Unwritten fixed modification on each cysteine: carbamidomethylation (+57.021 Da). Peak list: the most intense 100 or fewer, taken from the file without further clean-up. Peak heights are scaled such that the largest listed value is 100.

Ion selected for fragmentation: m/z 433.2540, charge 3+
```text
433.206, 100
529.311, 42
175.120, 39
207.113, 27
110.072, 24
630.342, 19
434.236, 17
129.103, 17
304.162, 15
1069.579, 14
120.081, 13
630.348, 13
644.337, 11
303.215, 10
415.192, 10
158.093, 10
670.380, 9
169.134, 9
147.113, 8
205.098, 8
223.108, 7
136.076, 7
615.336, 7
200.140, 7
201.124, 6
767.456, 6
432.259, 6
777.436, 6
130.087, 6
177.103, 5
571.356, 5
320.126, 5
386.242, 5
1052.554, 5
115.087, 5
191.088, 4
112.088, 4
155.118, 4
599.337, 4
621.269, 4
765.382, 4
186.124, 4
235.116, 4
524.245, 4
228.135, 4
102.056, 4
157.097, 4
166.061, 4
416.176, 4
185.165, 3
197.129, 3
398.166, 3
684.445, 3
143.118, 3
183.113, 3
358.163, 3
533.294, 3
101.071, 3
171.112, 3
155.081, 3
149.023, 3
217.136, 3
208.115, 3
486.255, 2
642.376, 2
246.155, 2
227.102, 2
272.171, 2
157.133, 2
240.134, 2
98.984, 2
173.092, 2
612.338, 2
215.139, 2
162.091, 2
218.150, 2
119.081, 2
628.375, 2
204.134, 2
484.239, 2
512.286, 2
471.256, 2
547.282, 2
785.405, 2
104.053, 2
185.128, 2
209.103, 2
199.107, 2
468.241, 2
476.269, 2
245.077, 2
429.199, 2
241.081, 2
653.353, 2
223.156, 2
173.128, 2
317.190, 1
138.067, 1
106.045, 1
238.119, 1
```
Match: KLDELAVPEKR [very high, 99%]
Formula: C57H100N16O18; Monoisotopic mass: 1296.7402 Da; Mass error: +0.0 ppm; Cleavages seen: 6 of 10; Organism: Streptomyces rimosus; Measured neutral mass: 1296.740 Da; Order taken from the database: K1-E4, P8-E9
Assigned peaks: 102.056 -> Imm-E, 112.088 -> Imm-R-NH3, 158.093 -> y1-NH3, 175.120 -> y1, 235.116 -> b4-NH3^2, 303.215 -> y2, 358.163 -> int LDE, 429.199 -> int DELA, 468.241 -> b4-H2O, 486.255 -> b4, 512.286 -> y4-NH3, 529.311 -> y4, 599.337 -> b5, 628.375 -> y5, 653.353 -> b6-NH3, 670.380 -> b6

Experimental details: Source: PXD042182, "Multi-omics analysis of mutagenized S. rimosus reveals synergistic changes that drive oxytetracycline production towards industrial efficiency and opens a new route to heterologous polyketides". Species of origin: Streptomyces rimosus subsp. rimosus. Experimental condition: material: cells. Digestion enzyme: trypsin. Spectra were acquired on Q Exactive HF. The software merged each recognised isotope cluster into one peak at charge 1.